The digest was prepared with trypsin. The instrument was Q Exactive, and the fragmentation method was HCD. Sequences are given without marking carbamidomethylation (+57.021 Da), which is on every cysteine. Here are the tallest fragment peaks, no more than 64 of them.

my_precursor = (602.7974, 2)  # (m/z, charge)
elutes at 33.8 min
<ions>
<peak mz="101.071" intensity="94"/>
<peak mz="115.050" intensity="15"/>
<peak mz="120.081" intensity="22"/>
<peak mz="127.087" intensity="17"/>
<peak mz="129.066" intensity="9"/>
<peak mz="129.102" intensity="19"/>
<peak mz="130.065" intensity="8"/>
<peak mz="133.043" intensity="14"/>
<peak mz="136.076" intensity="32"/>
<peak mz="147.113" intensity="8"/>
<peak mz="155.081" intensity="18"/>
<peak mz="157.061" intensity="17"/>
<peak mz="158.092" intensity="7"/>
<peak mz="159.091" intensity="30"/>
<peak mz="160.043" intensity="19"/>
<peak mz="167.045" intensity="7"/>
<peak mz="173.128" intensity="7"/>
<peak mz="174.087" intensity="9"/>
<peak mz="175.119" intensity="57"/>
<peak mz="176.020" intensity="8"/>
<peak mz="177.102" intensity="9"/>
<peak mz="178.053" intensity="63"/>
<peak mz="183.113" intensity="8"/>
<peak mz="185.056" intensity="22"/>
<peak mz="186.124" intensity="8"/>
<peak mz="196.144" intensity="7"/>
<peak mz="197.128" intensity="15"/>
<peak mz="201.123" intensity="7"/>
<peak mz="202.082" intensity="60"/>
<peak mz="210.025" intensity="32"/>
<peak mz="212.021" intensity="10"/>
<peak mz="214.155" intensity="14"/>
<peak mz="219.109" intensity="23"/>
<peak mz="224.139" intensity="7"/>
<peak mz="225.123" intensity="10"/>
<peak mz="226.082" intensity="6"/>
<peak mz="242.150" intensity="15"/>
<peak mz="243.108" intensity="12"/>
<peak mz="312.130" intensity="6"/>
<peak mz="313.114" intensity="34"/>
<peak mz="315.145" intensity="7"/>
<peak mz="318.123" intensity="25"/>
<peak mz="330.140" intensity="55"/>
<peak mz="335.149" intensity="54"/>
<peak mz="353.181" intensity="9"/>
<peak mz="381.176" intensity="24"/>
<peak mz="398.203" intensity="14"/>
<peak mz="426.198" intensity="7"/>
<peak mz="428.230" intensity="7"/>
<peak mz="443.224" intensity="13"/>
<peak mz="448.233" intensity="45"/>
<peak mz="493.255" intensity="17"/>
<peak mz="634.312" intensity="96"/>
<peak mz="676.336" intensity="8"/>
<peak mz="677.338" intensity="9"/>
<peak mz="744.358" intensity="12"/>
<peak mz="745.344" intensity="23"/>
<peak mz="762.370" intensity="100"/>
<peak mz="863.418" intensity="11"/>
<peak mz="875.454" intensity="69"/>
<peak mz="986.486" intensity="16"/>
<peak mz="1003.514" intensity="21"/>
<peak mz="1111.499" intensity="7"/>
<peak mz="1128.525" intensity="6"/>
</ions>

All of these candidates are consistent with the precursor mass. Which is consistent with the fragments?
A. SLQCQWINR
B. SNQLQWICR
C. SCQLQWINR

Option B. Matching b and y ions: 2 for A, 10 for B and 1 for C.

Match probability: 99%
Ions assigned: imm. Q at 101.071, imm. C(cam) at 133.043, y(1)-NH3 at 158.092, imm. W at 159.091, a(2) at 174.087, y(1) at 175.119, b(2)-NH3 at 185.056, b(2) at 202.082, internal-QL-CO at 214.155, internal-QL at 242.150, internal-NQ at 243.108, b(3)-H2O at 312.130, b(3)-NH3 at 313.114, internal-QW at 315.145, y(2)-NH3 at 318.123, b(3) at 330.140, y(2) at 335.149, b(4)-NH3 at 426.198, internal-LQW at 428.230, b(4) at 443.224, y(3) at 448.233, y(4) at 634.312, y(5)-NH3 at 745.344, y(5) at 762.370, y(6) at 875.454, y(7)-NH3 at 986.486, y(7) at 1003.514